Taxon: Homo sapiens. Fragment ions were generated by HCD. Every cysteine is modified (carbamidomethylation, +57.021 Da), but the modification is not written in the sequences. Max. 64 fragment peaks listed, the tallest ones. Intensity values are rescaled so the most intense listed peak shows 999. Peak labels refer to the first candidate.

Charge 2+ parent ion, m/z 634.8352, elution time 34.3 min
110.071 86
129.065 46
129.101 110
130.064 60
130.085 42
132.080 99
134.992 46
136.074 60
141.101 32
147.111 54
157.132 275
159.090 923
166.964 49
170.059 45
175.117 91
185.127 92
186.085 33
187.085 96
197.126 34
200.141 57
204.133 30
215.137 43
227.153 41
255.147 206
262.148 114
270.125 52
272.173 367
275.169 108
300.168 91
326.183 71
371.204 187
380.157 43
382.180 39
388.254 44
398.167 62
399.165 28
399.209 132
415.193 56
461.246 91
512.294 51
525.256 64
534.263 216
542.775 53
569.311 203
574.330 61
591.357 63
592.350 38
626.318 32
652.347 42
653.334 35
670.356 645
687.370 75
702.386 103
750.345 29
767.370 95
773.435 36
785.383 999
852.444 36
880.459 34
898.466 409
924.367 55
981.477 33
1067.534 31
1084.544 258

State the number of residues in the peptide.
11 amino acid residues.

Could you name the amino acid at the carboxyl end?
Residue: arginine (R).

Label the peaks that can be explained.
| m/z | ion |
|---|---|
| 785.383 | y7 |
| 159.090 | W immonium |
| 670.356 | y6 |
| 898.466 | y8 |
| 272.173 | int IW-28 |
| 157.132 | a2 |
| 1084.544 | y9 |
| 534.263 | y9-17^2 |
| 569.311 | y5 |
| 371.204 | b3 |
| 399.209 | y3 |
| 262.148 | y2 |
| 767.370 | y7-18 |
| 185.127 | b2 |
| 175.117 | y1 |
| 300.168 | int IW |
| 110.071 | H immonium |
| 415.193 | int WID |
| 542.775 | y9^2 |
| 512.294 | y4 |
| 652.347 | y6-18 |
| 382.180 | y3-17 |
| 653.334 | y6-17 |
| 880.459 | y8-18 |
| 626.318 | p-17^2 |

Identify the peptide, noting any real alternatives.
1. AIWIDTGIHSR (high, 99%)

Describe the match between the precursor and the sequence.
With a calculated m/z of 634.8409, the error comes to -9.0 ppm.